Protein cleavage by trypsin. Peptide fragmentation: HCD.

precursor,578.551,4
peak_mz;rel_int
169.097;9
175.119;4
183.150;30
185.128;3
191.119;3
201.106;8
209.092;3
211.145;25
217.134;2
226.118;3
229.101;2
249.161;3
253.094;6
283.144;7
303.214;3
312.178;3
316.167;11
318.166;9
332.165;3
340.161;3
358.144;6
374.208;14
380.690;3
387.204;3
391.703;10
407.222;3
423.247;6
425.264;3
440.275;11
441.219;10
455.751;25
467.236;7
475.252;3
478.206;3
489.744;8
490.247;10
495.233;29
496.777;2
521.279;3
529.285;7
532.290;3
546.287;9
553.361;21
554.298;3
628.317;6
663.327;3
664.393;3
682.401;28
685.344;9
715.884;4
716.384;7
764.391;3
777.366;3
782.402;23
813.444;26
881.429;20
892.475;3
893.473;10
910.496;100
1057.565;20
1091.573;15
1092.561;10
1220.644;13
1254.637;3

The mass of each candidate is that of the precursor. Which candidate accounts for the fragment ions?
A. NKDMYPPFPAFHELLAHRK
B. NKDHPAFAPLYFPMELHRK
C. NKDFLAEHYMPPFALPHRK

Answer: B
The number of matched b and y ions is 2 for A, 20 for B and 2 for C.

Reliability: 99%
Ion assignments:
303.214 → y2
440.275 → y3
553.361 → y4
682.401 → y5
813.444 → y6
407.222 → y6(2+)
910.496 → y7
455.751 → y7(2+)
1057.565 → y8
529.285 → y8(2+)
715.884 → y11(2+)
495.233 → b4
663.327 → b6
332.165 → b6(2+)
881.429 → b8
441.219 → b8(2+)
489.744 → b9(2+)
1091.573 → b10
546.287 → b10(2+)
1254.637 → b11
423.247 → y3-NH3
664.393 → y5-H2O
893.473 → y7-NH3
226.118 → b2-NH3
340.161 → b3-H2O
478.206 → b4-NH3
467.236 → a4
169.097 → int. PA
183.150 → int. PL-CO
201.106 → int. PM-CO
211.145 → int. PL
229.101 → int. PM
253.094 → int. DH
316.167 → int. PAF
358.144 → int. PME
374.208 → int. PLY
387.204 → int. PAFA
521.279 → int. PLYF
764.391 → int. PMELHR
490.247 → b9(2+) iso1